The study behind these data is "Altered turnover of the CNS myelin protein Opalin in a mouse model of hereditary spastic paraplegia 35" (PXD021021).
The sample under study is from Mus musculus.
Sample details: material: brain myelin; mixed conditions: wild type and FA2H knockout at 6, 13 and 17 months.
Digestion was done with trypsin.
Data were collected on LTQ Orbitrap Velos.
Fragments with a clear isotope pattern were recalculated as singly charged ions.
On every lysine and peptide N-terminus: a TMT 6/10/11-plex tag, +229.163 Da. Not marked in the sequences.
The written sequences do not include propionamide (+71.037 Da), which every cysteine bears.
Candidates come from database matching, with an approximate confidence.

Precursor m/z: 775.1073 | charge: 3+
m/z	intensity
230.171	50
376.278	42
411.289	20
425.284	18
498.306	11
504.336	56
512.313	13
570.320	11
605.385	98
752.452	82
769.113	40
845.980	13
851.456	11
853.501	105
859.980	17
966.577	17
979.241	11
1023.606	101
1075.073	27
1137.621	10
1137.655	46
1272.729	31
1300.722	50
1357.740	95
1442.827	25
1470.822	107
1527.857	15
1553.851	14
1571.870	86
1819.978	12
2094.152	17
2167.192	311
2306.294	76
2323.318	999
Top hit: YKVCNYGLTFTQK
Estimated probability: 99%
Could also be: none found
Molecular formula: C99[13C]12H174N21[15N]3O27S; Calculated mass: 2322.3015 Da; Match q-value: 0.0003; Organism: Mus musculus; Precursor neutral mass: 2322.300 Da; Order not fixed by the main ion series: Y1-V3
Fragment annotation:
230.171	intact tag
376.278	y1
425.284	b3²⁺
504.336	y2
512.313	b4²⁺
605.385	y3
752.452	y4
769.113	precursor-H2O³⁺
851.456	b10-NH3²⁺
853.501	y5
859.980	b10²⁺
966.577	y6
1023.606	b4
1137.655	b5
1272.729	a6
1300.722	b6
1357.740	b7
1442.827	a8
1470.822	b8
1553.851	b9-H2O
1571.870	b9
1819.978	b11
2323.318	precursor